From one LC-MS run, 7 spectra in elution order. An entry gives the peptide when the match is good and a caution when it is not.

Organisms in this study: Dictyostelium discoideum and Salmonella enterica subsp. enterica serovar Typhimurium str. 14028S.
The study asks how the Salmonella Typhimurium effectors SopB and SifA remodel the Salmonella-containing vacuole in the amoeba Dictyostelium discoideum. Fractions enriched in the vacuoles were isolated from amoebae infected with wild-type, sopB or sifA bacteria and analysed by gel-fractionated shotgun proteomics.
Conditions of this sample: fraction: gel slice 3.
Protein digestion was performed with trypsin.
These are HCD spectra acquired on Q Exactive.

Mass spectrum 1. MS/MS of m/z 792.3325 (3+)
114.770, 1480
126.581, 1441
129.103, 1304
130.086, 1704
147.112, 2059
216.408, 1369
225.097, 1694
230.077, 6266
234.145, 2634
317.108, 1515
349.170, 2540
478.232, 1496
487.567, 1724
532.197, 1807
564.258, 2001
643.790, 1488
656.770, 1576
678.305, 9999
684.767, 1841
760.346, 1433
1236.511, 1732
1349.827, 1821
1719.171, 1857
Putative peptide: DNSNTTSNTANNSNM(+15.99)INSQDSK selected as M+2
Match probability: 0.55
Competing matches: DNSNTTSN(+0.98)TANNSNM(+15.99)INSQDSK selected as M+1 (prob. 0.10); DNSNTTSNTAN(+0.98)NSNM(+15.99)INSQDSK selected as M+1 (prob. 0.10); DNSNTTSNTANN(+0.98)SNM(+15.99)INSQDSK selected as M+1 (prob. 0.10)
Either deamidation, or the instrument picked a heavier isotope.
Measured neutral mass: 2373.976 Da (M+2 peak)
Ions assigned (first sequence): 678.31 [y6], 230.08 [b2], 234.15 [y2], 349.17 [y3], 147.11 [y1], 564.26 [y5], 532.20 [b5], 1236.51 [y11-NH3], 130.09 [y1-NH3], 317.11 [b3], 129.10 [y1-H2O]

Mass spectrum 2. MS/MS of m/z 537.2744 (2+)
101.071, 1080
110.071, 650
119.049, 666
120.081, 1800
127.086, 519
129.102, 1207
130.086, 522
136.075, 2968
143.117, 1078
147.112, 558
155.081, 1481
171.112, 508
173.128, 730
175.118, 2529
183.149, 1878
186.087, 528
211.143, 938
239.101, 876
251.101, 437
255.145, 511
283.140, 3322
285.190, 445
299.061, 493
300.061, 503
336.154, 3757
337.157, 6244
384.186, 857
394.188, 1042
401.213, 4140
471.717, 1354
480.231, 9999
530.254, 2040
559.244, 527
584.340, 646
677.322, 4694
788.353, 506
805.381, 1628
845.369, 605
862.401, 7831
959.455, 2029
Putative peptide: LPGQFEPER selected as M+1
Match probability: 0.99
Formula: C48H73N13O15
Theoretical neutral mass: 1071.5349 Da
Backbone bonds with an ion: 7 of 8
Taxon: Dictyostelium discoideum
Measured neutral mass: 1072.534 Da (M+1 peak)
Stretches of unproven order: P7-E8
Ions assigned: 480.23 [y8^2], 862.40 [y7], 677.32 [y5], 401.21 [y3], 283.14 [PGQ internal], 175.12 [y1], 530.25 [y4], 959.46 [y8], 183.15 [a2], 120.08 [imm F], 805.38 [y6], 155.08 [PG internal], 471.72 [y8-NH3^2], 101.07 [imm Q], 394.19 [y6-H2O^2], 211.14 [b2], 384.19 [y3-NH3], 845.37 [y7-NH3], 186.09 [GQ internal], 559.24 [PGQFE internal], 127.09 [PG-CO internal], 788.35 [y6-NH3]

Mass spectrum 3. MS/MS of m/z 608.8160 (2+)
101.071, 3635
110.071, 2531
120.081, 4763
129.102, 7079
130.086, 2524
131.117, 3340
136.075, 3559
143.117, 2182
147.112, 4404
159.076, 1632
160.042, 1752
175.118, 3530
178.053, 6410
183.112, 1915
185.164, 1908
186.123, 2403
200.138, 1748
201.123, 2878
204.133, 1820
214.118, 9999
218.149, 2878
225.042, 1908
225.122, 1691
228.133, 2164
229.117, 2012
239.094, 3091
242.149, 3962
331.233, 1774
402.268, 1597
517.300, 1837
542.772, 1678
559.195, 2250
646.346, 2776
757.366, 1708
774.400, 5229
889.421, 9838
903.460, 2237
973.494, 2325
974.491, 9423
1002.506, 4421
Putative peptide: GGVIDQEDAIAK selected as M+1
Match probability: 0.99
Formula: C51H86N14O20
Theoretical neutral mass: 1214.6143 Da
Backbone bonds with an ion: 9 of 11
Taxon: Dictyostelium discoideum
Measured neutral mass: 1215.617 Da (M+1 peak)
Stretches of unproven order: G1-V3
Ions assigned: 214.12 [b3], 889.42 [y8], 129.10 [y1-H2O], 774.40 [y7], 1002.51 [y9], 147.11 [y1], 101.07 [imm Q], 201.12 [y2-NH3], 218.15 [y2], 646.35 [y6], 130.09 [y1-NH3], 186.12 [a3], 229.12 [ID internal], 517.30 [y5], 331.23 [y3], 200.14 [y2-H2O], 757.37 [y7-NH3], 542.77 [y10-NH3^2], 402.27 [y4]

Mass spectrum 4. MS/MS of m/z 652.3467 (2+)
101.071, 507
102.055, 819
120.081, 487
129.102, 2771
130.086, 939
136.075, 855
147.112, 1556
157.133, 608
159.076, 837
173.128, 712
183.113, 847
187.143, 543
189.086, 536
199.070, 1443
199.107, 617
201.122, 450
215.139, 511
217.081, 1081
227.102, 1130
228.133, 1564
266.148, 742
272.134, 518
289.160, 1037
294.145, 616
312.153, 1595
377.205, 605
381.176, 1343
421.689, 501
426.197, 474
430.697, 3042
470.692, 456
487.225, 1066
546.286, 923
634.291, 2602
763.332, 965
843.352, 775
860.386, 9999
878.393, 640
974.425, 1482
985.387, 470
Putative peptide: KAGEEWIITQ(+0.98)K
Match probability: 0.50
Measured neutral mass: 1302.679 Da
Ions assigned: 129.10 [y1-H2O], 147.11 [y1], 130.09 [y1-NH3], 183.11 [b2-NH3], 102.06 [imm E], 377.21 [y3]

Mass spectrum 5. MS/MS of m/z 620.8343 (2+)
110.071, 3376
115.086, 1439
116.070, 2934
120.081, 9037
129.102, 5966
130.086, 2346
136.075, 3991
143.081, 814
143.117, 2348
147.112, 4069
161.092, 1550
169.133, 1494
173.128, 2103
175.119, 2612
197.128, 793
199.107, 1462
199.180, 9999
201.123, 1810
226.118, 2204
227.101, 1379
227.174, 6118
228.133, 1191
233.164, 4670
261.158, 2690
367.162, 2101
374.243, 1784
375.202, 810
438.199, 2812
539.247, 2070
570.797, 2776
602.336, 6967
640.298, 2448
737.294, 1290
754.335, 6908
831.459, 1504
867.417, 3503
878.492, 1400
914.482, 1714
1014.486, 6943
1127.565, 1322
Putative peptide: ILFINTTAGM(+31.99)K
Match probability: 0.85
Formula: C55H93N13O17S
Theoretical neutral mass: 1239.6533 Da
Backbone bonds with an ion: 9 of 10
Taxon: Dictyostelium discoideum
Measured neutral mass: 1239.654 Da
Stretches of unproven order: G9-M10
Ions assigned: 199.18 [a2], 120.08 [imm F], 1014.49 [y9], 754.34 [y7], 227.17 [b2], 129.10 [y1-H2O], 233.16 [LF-CO internal], 147.11 [y1], 867.42 [y8], 438.20 [y4], 261.16 [LF internal], 640.30 [y6], 130.09 [y1-NH3], 367.16 [y3], 539.25 [y5], 374.24 [b3], 1127.57 [y10], 228.13 [IN internal], 375.20 [FIN internal]

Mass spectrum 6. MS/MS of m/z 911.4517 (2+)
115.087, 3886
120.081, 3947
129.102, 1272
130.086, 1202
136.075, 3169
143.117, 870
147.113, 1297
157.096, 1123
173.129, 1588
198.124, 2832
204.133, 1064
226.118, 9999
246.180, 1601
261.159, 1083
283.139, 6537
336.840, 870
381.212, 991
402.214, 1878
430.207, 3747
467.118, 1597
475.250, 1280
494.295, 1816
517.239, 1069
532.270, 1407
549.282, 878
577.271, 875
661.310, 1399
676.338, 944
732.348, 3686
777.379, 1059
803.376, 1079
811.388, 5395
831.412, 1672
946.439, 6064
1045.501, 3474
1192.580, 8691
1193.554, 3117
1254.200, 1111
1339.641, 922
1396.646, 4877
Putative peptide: LSPQGFFVDVAEND(+57.02)VK
Match probability: 0.45
Competing matches: LSPQGFFVDVAE(+57.02)NDVK (prob. 0.25)
Positional isomers that this scan does not fully resolve.
Measured neutral mass: 1820.889 Da
Ions assigned (first sequence): 226.12 [PQ internal], 1192.58 [y10], 283.14 [PQG internal], 946.44 [y8], 811.39 [y14^2], 1396.65 [y12], 120.08 [imm F], 430.21 [PQGF internal], 732.35 [y6], 1045.50 [y9], 198.12 [PQ-CO internal], 831.41 [y7], 246.18 [y2], 173.13 [a2], 532.27 [y4], 661.31 [y5], 147.11 [y1], 129.10 [y1-H2O], 130.09 [y1-NH3], 777.38 [b7], 676.34 [PQGFFV internal], 1339.64 [y11], 577.27 [PQGFF internal]

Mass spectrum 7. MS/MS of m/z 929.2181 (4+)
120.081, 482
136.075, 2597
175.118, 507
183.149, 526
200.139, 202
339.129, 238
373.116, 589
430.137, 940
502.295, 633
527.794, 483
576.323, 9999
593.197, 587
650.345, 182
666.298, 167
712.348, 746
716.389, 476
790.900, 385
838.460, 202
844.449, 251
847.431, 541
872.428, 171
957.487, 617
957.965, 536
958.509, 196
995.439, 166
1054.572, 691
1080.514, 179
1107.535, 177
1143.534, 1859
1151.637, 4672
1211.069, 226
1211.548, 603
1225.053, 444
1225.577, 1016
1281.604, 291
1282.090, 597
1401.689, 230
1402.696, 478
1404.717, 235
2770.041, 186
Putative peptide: (+27.99)-GTTTIVHKPGDLWM(+15.99)IYGPC(+57.02)DYIPPIQVDVVER
Match probability: 0.20
Competing matches: GT(+27.99)TTIVHKPGDLWM(+15.99)IYGPC(+57.02)DYIPPIQVDVVER (prob. 0.05); GTT(+27.99)TIVHKPGDLWM(+15.99)IYGPC(+57.02)DYIPPIQVDVVER (prob. 0.05); GTTT(+27.99)IVHKPGDLWM(+15.99)IYGPC(+57.02)DYIPPIQVDVVER (prob. 0.05)
Positional isomers that this scan does not fully resolve.
Measured neutral mass: 3712.843 Da
Ions assigned (first sequence): 576.32 [y10^2], 1151.64 [y10], 136.08 [imm Y], 1225.58 [b21^2], 430.14 [GPC(+57.02)D internal], 1054.57 [y9], 502.30 [y4], 1282.09 [b22^2], 373.12 [PC(+57.02)D internal], 957.97 [b17^2], 175.12 [y1], 527.79 [y9^2], 716.39 [y6], 1225.05 [y20-NH3^2], 1281.60 [y21-NH3^2], 844.45 [y7], 650.35 [PPIQVD internal]